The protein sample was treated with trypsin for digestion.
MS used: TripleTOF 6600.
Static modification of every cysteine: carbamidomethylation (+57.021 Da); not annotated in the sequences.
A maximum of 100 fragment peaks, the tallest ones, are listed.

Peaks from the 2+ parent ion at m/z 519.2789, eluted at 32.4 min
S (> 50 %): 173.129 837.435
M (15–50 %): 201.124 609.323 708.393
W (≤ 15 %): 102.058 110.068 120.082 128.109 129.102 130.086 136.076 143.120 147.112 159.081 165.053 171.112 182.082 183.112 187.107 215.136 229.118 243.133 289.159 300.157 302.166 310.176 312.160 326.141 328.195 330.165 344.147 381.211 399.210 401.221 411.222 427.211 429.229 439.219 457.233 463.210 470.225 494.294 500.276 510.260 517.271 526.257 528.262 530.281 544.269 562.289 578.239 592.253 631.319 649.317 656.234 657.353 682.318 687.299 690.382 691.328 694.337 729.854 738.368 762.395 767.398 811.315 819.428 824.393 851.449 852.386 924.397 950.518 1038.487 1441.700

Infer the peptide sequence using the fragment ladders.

The neutral mass of the precursor (m/z 519.2789, 2+) is 1036.543 Da.

y ladder (C-terminus first), start = water + proton (19.018):
y1 147.112: +128.094 = K
y2 310.176: +163.064 = Y
y3 381.211: +71.035 = A
y4 494.294: +113.083 = L/I
y5 609.323: +115.029 = D
y6 708.393: +99.070 = V
y7 837.435: +129.042 = E
y8 950.518: +113.083 = L/I
Gap between the last y ion and the whole peptide (MH+): 87.03 = S

Starting from a proton (1.007), the b series reads from the N-terminus:
b2 201.124: +200.117 = a gap that fits L/I + S, or T + V (order open)
b3 330.165: +129.041 = E
b4 429.229: +99.064 = V
b5 544.269: +115.040 = D
b6 657.353: +113.084 = L/I
Between the last b ion and the whole peptide (MH+ - H2O): 362.19 = a stretch of undetermined residues

Peptide: SLEVDIAYK | calculated mass: 1036.544 Da. Caveat: nothing in these steps tells L from I.

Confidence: firm
Assignments: 129.102 = y1-H2O, 130.086 = y1-NH3, 136.076 = imm(Y), 147.112 = y1, 173.129 = a2, 183.112 = b2-H2O, 201.124 = b2, 215.136 = int LE-CO, 229.118 = int EV, 243.133 = int LE, 300.157 = int DIA, 302.166 = a3, 310.176 = y2, 312.160 = b3-H2O, 330.165 = b3, 344.147 = int EVD, 381.211 = y3, 411.222 = b4-H2O, 429.229 = b4, 494.294 = y4, 526.257 = b5-H2O, 544.269 = b5, 609.323 = y5, 657.353 = b6, 690.382 = y6-H2O, 708.393 = y6, 819.428 = y7-H2O, 837.435 = y7, 950.518 = y8